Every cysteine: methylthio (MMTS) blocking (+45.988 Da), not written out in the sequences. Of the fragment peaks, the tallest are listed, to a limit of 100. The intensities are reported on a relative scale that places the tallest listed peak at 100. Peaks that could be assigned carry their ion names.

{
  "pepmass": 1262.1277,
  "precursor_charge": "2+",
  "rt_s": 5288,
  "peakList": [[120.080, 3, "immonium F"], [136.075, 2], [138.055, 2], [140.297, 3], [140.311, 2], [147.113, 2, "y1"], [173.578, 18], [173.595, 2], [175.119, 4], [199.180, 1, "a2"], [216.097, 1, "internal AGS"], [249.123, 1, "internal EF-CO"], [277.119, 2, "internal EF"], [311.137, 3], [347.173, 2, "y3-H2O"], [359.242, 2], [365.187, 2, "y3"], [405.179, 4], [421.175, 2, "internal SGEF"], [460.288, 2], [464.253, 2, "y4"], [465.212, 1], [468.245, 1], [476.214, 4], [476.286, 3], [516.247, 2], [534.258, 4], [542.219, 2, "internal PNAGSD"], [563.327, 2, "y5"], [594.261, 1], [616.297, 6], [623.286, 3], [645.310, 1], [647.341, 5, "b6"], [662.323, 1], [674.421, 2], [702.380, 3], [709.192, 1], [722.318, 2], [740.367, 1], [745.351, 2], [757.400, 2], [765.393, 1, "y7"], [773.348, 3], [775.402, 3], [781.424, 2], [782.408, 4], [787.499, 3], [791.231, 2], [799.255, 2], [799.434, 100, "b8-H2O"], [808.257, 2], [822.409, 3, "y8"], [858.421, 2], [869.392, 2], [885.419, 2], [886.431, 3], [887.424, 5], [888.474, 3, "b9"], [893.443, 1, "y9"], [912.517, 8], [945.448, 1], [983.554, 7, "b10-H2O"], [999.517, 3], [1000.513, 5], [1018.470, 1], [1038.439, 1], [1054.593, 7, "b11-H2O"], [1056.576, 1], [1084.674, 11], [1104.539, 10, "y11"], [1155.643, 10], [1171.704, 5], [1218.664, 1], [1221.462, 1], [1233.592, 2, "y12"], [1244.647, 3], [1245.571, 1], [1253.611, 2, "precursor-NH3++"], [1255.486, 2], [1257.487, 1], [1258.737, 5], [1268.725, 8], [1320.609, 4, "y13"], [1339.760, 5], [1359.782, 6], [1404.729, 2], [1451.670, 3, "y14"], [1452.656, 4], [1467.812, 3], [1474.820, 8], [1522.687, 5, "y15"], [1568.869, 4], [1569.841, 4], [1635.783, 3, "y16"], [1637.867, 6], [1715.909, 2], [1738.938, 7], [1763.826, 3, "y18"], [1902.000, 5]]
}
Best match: LISGEFIGALAMSEPNAGSDVVSMK, firm
Error: +0.5 ppm | Cleavages seen: 15 of 24 | Protein's organism: Mus musculus
Probably co-isolated: VNCSDNEFTQALTAAIPPESLTR, 2+, precursor 1262.10. Ions: y1 (175.119) | y4 (476.286) | y6 (702.380) | y8 (912.517) | y11 (1155.643) | y12 (1268.725) | y13 (1339.760) | y14 (1467.812) | y15 (1568.869)

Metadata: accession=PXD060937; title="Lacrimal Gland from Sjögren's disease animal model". The specimen is from Mus musculus. Experimental condition: material: lacrimal gland; strain: BALB/c; health: healthy control; time: 38 weeks of age; extract: urea lysate, S-Trap tryptic digest. Cleavage enzyme: trypsin. The spectra come from Orbitrap Fusion ETD, and fragmentation was by HCD.